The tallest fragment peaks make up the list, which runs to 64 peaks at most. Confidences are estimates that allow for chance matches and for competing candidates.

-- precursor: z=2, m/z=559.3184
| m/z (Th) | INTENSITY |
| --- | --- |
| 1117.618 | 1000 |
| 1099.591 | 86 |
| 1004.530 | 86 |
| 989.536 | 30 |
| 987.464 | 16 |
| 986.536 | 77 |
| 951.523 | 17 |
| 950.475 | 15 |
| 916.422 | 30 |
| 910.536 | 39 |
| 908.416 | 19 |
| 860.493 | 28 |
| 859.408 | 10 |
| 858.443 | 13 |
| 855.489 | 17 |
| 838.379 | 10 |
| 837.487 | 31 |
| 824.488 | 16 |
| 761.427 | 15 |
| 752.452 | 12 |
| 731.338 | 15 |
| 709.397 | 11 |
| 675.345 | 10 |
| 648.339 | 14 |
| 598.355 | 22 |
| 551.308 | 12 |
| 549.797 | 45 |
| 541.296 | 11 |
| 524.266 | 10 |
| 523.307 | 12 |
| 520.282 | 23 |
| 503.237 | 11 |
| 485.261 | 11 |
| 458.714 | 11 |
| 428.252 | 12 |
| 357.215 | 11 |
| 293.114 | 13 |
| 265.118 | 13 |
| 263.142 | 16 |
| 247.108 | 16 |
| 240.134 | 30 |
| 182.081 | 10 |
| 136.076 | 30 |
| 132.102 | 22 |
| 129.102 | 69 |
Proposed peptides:
1. KEVLQKEML, probability 99%
Calculated mass: 1116.6213 Da
Precursor error: +0.9 ppm
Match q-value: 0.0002
Protein match: DNA-directed RNA polymerase II subunit RPB2 (POLR2B, P30876)
Location: 340-348
Neutral mass: 1116.622 Da
Fragment matches: 132.102 is y1, 263.142 is y2, 520.282 is y4, 648.339 is y5, 761.427 is y6, 860.493 is y7, 989.536 is y8, 357.215 is b3, 598.355 is b5, 855.489 is b7, 428.252 is b7²⁺, 986.536 is b8, 240.134 is b2-H2O, 837.487 is b7-H2O, 485.261 is b8-NH3²⁺

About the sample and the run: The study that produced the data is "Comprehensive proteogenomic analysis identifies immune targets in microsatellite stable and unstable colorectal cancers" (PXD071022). Sample: Homo sapiens. Sample conditions: material: primary tumor tissue (large intestine); clinical group: colorectal adenocarcinoma; extract: HLA class I peptides (W6/32 immunoprecipitation). The spectra come from peptides that were not subjected to protease digestion. Mass spectrometer used: Orbitrap Ascend.